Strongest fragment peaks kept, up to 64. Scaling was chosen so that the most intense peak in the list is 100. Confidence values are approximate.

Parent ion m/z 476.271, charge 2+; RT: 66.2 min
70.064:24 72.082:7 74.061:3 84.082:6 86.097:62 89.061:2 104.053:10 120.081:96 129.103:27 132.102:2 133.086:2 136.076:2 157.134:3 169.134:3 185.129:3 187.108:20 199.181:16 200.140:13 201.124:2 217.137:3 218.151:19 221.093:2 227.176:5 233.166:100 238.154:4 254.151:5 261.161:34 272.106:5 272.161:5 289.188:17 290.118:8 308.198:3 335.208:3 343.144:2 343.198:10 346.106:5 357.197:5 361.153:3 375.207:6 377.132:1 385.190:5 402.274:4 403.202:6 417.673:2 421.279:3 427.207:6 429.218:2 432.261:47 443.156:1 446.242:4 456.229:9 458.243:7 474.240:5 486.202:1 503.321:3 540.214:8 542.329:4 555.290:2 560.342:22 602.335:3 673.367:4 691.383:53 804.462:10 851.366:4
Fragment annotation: 74.061 [immonium T], 84.082 [immonium K-17], 86.097 [immonium L/I], 104.053 [immonium M], 120.081 [immonium F], 157.134 [int(IA-28)], 185.129 [int(IA)], 200.140 [y2-18], 201.124 [y2-17], 218.151 [y2], 233.166 [a2], 261.161 [b2], 272.106 [int(MGT-18)], 272.161 [y3-17], 289.188 [y3], 290.118 [int(MGT)], 343.198 [int(GTIA)], 402.274 [y4], 403.202 [int(LMGT)], 503.321 [y5], 542.329 [y6-18], 560.342 [y6], 673.367 [y7-18], 691.383 [y7], 804.462 [y8]
First choice: FLMGTIAKA
ID confidence: 0.99
Intensity explained: 66% | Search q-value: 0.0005 | Measured neutral mass: 950.527 Da

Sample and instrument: In terms of species, the sample is from Homo sapiens. Experimental condition: extract: MHC class I immunoprecipitated peptides. Enzyme field: none; sample not digested. Run on orbitrap.